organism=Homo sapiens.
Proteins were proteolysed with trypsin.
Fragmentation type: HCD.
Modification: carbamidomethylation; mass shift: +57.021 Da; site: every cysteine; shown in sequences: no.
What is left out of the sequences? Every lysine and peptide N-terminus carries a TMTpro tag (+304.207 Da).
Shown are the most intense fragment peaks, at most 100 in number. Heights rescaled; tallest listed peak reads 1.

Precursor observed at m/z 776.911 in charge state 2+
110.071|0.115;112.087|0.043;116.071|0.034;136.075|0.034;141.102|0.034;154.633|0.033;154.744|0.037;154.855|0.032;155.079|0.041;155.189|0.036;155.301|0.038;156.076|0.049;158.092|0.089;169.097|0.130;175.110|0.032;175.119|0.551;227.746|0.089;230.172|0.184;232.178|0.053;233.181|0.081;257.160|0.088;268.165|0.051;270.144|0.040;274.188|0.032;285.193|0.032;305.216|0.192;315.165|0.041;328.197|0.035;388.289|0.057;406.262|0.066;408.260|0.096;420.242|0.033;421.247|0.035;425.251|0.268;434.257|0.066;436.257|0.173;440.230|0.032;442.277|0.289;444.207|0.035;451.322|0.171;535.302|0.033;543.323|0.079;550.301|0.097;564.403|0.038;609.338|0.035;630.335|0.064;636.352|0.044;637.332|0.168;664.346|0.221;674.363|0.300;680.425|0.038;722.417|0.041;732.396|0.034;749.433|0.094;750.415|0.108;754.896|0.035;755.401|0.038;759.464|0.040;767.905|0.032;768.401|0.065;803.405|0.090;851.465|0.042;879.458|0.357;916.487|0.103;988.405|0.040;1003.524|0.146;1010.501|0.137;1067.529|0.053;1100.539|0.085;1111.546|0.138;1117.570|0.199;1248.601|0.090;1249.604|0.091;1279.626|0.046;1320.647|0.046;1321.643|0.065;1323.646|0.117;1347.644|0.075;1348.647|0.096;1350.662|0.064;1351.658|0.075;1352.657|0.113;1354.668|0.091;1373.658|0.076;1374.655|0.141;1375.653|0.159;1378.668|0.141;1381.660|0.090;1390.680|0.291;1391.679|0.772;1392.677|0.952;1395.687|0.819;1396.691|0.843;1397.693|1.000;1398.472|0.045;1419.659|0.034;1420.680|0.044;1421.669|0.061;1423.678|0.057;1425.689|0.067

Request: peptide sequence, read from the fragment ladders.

With a charge of 2+, the precursor at m/z 776.911 amounts to 1551.807 Da as a neutral molecule.

y series | from C-terminus | start H2O + H+ (19.018):
y1 175.119: +156.101 = R
y2 274.188: +99.069 = V
y4 442.277: +168.089 = possibly A + P
y5 543.323: +101.046 = T
y6 674.363: +131.040 = M
y7 803.405: +129.042 = E
y8 916.487: +113.082 = L/I
y9 1003.524: +87.037 = S
y10 1117.570: +114.046 = N
Difference between MH+ and the last y ion: 435.24 = M with the terminal +304.21

The b ladder begins at 1.007 (a proton) and is read from the N-terminus:
b1 436.257: +435.250 = M with the terminal +304.21
b2 550.301: +114.044 = N
b3 637.332: +87.031 = S
b4 750.415: +113.083 = L/I
b5 879.458: +129.043 = E
b6 1010.501: +131.043 = M
b7 1111.546: +101.045 = T
b9 1279.626: +168.080 = possibly A + P
Subtract the last b ion from the whole peptide (MH+, less water): 255.18 = possibly R + V

So far the sequence reads MNSLEMT[168.080]VR, with masses in place of the unread parts. L is written for L/I.

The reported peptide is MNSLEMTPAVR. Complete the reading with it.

PA weighs 168.090, for the gap of 168.080.
Its calculated mass is 1551.807 Da, and the precursor gives 1551.807.

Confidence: 0.99
Fragment matches: 175.119: y1, 274.188: y2, 442.277: y4, 543.323: y5, 674.363: y6, 803.405: y7, 916.487: y8, 1003.524: y9, 1117.570: y10, 436.257: b1, 550.301: b2, 637.332: b3, 750.415: b4, 879.458: b5, 1010.501: b6, 1111.546: b7, 1279.626: b9, 158.092: y1-17, 257.160: y2-17, 328.197: y3-17, 425.251: y4-17, 1100.539: y10-17, 732.396: b4-18, 408.260: a1, 609.338: a3, 722.417: a4, 851.465: a5, 767.905: precursor-18(2+), 768.401: precursor-17(2+), 268.165: internal PAV, 270.144: internal TPA, 315.165: internal NSL, 444.207: internal NSLE, 112.087: R-17 immonium, 305.216: intact tag